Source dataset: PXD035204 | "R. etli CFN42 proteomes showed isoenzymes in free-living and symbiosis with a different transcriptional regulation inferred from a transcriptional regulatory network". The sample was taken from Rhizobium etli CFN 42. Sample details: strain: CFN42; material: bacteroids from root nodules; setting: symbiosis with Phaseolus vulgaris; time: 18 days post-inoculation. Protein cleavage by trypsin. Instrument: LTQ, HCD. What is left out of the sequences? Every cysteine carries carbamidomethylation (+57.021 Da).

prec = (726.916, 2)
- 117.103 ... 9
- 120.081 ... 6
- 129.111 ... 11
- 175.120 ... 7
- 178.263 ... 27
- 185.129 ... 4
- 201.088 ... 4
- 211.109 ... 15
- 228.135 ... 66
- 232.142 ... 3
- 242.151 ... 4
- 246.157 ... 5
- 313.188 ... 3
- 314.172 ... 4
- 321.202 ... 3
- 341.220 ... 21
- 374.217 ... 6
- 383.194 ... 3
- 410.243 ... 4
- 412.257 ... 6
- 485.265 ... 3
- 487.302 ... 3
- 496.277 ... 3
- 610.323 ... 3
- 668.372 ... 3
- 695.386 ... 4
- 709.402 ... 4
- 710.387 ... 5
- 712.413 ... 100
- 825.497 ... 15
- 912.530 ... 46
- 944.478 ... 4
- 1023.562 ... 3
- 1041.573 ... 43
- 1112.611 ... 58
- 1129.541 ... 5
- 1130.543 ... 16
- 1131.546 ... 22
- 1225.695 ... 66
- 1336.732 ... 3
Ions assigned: 175.120 -> y1+ +R, 246.157 -> y2+ +A, 374.217 -> y3+ +Q, 487.302 -> y4+ +I, 712.413 -> y6+ +PQ, 825.497 -> y7+ +L, 912.530 -> y8+ +S, 1041.573 -> y9+ +E, 1112.611 -> y10+ +A, 1225.695 -> y11+ +L, 228.135 -> b2+ +VQ, 341.220 -> b3+ +L, 412.257 -> b4+ +A, 695.386 -> y6-NH3+, 1023.562 -> y9-H2O+, 1336.732 -> y12-NH3+, 668.372 -> y12-H2O++, 211.109 -> b2-NH3+, 610.323 -> b6-H2O+, 185.129 -> internal LA, 201.088 -> internal AE, 242.151 -> internal QL, 313.188 -> internal QLA, 314.172 -> internal LAE
Likeliest peptide: VQLAESLPQIQAR 99%
PTMs: none
Formula: C63H109N19O20
Monoisotopic mass: 1451.8096 Da
Intensity explained: 79%
Cleavages seen: 10 of 12
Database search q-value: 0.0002